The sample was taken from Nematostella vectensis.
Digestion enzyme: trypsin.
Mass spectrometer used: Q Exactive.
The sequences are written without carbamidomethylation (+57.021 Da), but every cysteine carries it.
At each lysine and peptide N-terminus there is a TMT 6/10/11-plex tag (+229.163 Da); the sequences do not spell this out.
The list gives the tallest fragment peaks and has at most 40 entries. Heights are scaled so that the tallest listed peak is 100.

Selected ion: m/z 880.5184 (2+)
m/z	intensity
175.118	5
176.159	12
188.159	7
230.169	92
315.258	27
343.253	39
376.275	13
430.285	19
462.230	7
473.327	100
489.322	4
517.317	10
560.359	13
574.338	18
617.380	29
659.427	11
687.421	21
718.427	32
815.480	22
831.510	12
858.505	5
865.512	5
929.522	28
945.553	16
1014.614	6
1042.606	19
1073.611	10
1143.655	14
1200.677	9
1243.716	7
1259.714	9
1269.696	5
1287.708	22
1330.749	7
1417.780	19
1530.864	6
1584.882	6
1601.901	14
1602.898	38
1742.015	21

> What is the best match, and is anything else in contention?
ISSGLQNLTGSPK - confident

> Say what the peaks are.
230.169 (tag ion) | 315.258 (a1) | 343.253 (b1) | 376.275 (y1) | 430.285 (b2) | 473.327 (y2) | 489.322 (a3) | 517.317 (b3) | 560.359 (y3) | 574.338 (b4) | 617.380 (y4) | 659.427 (a5) | 687.421 (b5) | 718.427 (y5) | 815.480 (b6) | 831.510 (y6) | 929.522 (b7) | 945.553 (y7) | 1014.614 (a8) | 1042.606 (b8) | 1073.611 (y8) | 1143.655 (b9) | 1200.677 (b10) | 1243.716 (y10) | 1259.714 (a11) | 1269.696 (b11-H2O) | 1287.708 (b11) | 1330.749 (y11) | 1417.780 (y12)

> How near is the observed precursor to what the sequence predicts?
From the calculated m/z, 880.5195, an error of -1.3 ppm follows.

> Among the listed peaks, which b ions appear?
b1, b2, b3, b4, b5, b6, b7, b8, b9, b10 and b11.